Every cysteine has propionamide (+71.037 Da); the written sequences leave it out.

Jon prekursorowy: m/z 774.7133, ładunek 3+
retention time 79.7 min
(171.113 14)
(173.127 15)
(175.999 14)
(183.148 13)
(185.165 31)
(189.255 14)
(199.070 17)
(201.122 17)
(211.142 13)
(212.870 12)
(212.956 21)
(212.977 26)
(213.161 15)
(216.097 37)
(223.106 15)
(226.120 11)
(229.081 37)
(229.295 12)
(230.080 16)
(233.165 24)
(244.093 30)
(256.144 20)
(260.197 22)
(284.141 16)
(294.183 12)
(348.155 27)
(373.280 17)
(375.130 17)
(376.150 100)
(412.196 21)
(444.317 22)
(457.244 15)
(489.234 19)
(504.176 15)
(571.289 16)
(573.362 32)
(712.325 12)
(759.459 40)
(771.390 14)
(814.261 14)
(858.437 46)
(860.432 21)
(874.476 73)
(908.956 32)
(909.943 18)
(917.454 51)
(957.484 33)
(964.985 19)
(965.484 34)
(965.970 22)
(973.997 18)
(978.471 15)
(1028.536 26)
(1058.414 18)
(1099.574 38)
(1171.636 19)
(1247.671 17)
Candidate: (fo)-EAFLNTEDKGDSLDSVEALIK (prob. 90%)
Monoisotopic mass: 2321.1275 Da; Precursor error: -4.0 ppm; Bond coverage: 9 of 20; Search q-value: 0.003; Source protein: Spectrin alpha chain, non-erythrocytic 1 (SPTAN1, A0A3Q1N827); Species: Bos taurus; Measured neutral mass: 2321.118 Da
Peak annotations:
mz,ion
260.197,y2 +IK
373.280,y3 +L
444.317,y4 +A
573.362,y5 +E
759.459,y7 +SV
860.432,y16^2
917.454,y17^2 +N
973.997,y18^2 +L
229.081,b2 +(fo)-EA
376.150,b3 +F
489.234,b4 +L
964.985,y18-18^2
965.484,y18-17^2
348.155,a3
173.127,internal-SL-28
201.122,internal-SL
216.097,internal-NT

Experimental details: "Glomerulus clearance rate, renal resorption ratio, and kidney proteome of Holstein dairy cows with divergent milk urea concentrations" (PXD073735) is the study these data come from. The sample derives from Bos taurus. Protease for the digest: trypsin. Acquisition instrument: Q Exactive HF.